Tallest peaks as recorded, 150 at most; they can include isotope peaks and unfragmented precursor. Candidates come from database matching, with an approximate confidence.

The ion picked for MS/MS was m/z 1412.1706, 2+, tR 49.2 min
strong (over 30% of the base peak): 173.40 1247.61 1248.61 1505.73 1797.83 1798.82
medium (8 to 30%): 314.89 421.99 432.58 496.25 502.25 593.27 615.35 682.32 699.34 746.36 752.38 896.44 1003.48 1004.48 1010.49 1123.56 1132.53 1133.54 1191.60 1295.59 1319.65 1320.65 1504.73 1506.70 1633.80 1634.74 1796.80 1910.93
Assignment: ANGSIANASGALYEWAGGYAFHLPTVAD
Estimated confidence: 90%
Modifications: none | Monoisotopic mass: 2822.3300 Da | Precursor mass error: -1.2 ppm | Explained intensity: 41% | Protein: Uncharacterized protein (FEAC_09450, A0A0D8FVC6) | Residues: 639-666 | Observed mass: 2822.327 Da | Residues whose order the peaks leave open: A1-N2, G3-A8, S9-L12, Y13-E14, Y19-F21, H22-L23, P24-D28
Fragment matches: 1505.73 (b15), 1247.61 (y12), 1248.61 (y12 13C), 1319.65 (y26^2), 1133.54 (y10), 1504.73 (y14), 752.38 (y7), 896.44 (b11-18), 502.25 (y5), 1010.49 (b12-17), 682.32 (b8-17), 496.25 (b6-18), 1796.80 (y16), 699.34 (b8)

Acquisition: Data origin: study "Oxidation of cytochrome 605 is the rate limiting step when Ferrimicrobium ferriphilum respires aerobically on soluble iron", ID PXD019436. This one is from Ferrimicrobium acidiphilum DSM 19497. Conditions of this sample: strain: DSM 19497; material: cells. The proteins were cleaved with trypsin. Instrument = Orbitrap Fusion; fragmentation = HCD.